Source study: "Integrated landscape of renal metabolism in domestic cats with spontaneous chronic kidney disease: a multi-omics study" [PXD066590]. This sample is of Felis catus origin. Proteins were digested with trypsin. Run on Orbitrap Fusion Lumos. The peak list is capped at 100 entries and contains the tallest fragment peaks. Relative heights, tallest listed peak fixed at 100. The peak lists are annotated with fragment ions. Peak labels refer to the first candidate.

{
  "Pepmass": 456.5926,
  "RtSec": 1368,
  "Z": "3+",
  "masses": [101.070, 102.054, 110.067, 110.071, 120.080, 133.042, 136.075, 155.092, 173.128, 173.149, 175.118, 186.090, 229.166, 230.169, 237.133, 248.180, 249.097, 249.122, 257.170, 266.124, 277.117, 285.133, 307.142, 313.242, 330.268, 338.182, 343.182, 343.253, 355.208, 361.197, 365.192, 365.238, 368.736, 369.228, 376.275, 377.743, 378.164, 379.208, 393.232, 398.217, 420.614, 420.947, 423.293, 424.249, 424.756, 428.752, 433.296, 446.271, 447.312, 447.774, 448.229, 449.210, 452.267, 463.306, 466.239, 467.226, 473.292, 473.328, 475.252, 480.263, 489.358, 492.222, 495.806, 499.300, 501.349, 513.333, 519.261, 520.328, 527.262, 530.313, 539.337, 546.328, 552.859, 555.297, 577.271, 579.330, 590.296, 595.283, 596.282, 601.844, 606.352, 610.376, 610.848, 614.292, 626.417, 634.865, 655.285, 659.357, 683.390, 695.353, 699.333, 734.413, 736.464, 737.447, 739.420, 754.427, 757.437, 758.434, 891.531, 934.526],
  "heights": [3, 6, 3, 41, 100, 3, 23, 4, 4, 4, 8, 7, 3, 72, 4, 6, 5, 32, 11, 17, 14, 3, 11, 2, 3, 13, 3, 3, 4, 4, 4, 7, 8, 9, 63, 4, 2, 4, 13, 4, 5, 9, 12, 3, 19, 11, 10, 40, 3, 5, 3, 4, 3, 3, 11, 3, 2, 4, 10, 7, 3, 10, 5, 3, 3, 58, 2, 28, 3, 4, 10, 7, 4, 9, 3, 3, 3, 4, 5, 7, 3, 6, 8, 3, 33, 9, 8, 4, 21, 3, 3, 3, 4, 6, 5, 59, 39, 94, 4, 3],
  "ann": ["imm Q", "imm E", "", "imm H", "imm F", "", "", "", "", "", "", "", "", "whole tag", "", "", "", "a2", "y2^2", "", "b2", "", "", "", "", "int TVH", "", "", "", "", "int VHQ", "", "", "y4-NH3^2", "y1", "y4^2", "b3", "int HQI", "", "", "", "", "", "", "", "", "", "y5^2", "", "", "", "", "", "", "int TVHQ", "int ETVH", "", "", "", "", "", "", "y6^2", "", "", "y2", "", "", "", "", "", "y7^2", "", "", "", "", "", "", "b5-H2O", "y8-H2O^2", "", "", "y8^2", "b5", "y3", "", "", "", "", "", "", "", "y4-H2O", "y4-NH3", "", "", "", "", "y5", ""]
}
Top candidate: FETVHQIHK[+229.1629], 99%
Error: -0.0 ppm; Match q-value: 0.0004; Protein match: 55 kDa erythrocyte membrane protein (MPP1, A0ABI7VTB0); Taxon: Felis catus